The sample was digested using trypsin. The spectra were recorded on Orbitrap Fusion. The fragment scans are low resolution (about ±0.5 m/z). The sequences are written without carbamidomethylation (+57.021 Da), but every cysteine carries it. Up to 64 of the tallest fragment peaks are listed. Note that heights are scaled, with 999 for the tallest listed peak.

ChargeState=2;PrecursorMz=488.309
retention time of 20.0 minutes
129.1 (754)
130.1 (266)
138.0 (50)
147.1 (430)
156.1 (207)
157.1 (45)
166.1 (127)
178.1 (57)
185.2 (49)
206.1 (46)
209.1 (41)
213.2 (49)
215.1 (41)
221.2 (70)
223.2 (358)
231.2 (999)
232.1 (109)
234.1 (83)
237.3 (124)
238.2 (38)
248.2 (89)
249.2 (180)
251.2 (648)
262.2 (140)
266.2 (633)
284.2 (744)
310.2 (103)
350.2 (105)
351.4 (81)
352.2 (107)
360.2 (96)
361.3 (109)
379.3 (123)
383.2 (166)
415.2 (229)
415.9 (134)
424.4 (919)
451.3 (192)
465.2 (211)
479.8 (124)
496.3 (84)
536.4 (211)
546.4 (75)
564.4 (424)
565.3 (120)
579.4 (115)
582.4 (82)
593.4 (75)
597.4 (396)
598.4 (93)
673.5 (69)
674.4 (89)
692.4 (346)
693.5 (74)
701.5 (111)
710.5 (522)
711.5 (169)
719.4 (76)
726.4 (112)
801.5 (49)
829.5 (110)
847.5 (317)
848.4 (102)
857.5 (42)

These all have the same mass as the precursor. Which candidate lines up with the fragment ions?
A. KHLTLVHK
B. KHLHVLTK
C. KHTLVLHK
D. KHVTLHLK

The answer is A, KHLTLVHK. Ion matches (b and y): 14 for A, 11 for B, 11 for C and 9 for D.

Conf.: 99%
Fragment assignments: 424.4 is y(7)(2+); 129.1 is y(1)-H2O; 284.2 is y(2); 266.2 is b(2); 710.5 is y(6); 147.1 is y(1); 597.4 is y(5); 692.4 is b(6); 847.5 is y(7); 415.2 is b(7)(2+) or y(7)-H2O(2+); 249.2 is b(2)-NH3; 711.5 is y(6) iso1; 383.2 is y(3); 379.3 is b(3); 579.4 is y(5)-H2O; 829.5 is b(7); 361.3 is b(3)-H2O; 848.4 is y(7) iso1; 598.4 is y(5) iso1; 248.2 is b(2)-H2O; 674.4 is b(6)-H2O; 496.3 is y(4); 593.4 is b(5); 801.5 is a(7)